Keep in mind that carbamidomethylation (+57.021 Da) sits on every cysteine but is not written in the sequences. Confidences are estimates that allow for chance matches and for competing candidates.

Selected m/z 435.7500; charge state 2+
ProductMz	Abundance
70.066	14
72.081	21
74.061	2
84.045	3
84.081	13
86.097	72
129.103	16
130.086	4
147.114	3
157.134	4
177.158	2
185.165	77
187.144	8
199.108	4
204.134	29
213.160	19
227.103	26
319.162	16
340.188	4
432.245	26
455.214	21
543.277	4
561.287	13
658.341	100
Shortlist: {"VIPELN[+0.9840]GK": 0.99}
Monoisotopic mass: 869.4858 Da
Share of listed intensity explained: 97%
Bonds covered: 6 of 7
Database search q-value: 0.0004
Protein: Glyceraldehyde-3-phosphate dehydrogenase (BJF96_g223, A0A2J8EG89)
Residues: 220-227
Organism: Verticillium dahliae
Observed mass: 869.485 Da
Order taken from the database: V1-I2
Annotation: 70.066: Imm-P; 72.081: Imm-V; 84.045: Imm-E-H2O; 84.081: Imm-K-NH3; 86.097: Imm-L/I; 129.103: y1-H2O; 130.086: y1-NH3; 147.114: y1; 185.165: a2; 199.108: PE-CO internal; 204.134: y2; 213.160: b2; 227.103: PE internal; 319.162: y3; 340.188: IPE internal; 432.245: y4; 455.214: PELN[+0.9840] internal; 543.277: y5-H2O; 561.287: y5; 658.341: y6

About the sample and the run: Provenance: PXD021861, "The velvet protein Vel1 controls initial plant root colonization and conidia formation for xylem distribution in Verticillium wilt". Taxonomy: Verticillium dahliae JR2. The enzyme used for digestion was trypsin. Source instrument: Q Exactive HF. Fragment peaks have been charge-reduced to 1+ wherever their charge could be determined.